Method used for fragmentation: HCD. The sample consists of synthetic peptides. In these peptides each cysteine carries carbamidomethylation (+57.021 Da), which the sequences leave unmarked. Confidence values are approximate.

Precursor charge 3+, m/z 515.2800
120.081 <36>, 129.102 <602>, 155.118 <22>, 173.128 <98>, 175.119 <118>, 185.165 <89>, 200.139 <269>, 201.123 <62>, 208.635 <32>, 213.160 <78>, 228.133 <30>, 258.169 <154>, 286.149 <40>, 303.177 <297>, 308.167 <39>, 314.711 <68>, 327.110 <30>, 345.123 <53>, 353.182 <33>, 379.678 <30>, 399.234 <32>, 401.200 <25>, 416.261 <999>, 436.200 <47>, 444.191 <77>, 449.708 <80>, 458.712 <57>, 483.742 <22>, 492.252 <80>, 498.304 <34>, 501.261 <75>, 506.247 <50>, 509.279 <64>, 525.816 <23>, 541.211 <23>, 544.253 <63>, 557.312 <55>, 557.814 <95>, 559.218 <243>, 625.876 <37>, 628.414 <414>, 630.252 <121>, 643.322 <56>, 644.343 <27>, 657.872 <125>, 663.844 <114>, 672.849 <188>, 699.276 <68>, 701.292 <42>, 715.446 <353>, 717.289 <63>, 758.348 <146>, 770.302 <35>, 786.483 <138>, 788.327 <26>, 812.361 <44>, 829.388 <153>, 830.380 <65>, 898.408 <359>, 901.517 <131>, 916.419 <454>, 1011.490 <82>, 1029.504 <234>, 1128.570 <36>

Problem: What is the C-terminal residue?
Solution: R (arginine).

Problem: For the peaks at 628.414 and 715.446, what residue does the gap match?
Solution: The spacing comes out at 87.032. That corresponds to serine (S), residue mass 87.032.

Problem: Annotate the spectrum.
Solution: 175.119 (y1+) | 303.177 (y2+) | 416.261 (y3+) | 208.635 (y3++) | 258.169 (y4++) | 628.414 (y5+) | 314.711 (y5++) | 715.446 (y6+) | 786.483 (y7+) | 901.517 (y8+) | 672.849 (y12++) | 200.139 (b2+) | 544.253 (b5+) | 643.322 (b6+) | 758.348 (b7+) | 379.678 (b7++) | 829.388 (b8+) | 916.419 (b9+) | 458.712 (b9++) | 1029.504 (b10+) | 1128.570 (b11+) | 286.149 (y2-NH3+) | 399.234 (y3-NH3+) | 498.304 (y4-NH3+) | 663.844 (y12-H2O++) | 812.361 (b8-NH3+) | 898.408 (b9-H2O+) | 449.708 (b9-H2O++) | 1011.490 (b10-H2O+) | 506.247 (b10-H2O++) | 509.279 (precursor-H2O+++) | 173.128 (internal-SI-CO) | 185.165 (internal-IV-CO) | 201.123 (internal-SI) | 213.160 (internal-IV) | 327.110 (internal-PSC-H2O) | 345.123 (internal-PSC) | 444.191 (internal-PSCV) | 559.218 (internal-PSCVD) | 630.252 (internal-PSCVDA)

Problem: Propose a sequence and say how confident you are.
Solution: AKPSCVDASIVLQR (firm, 98%)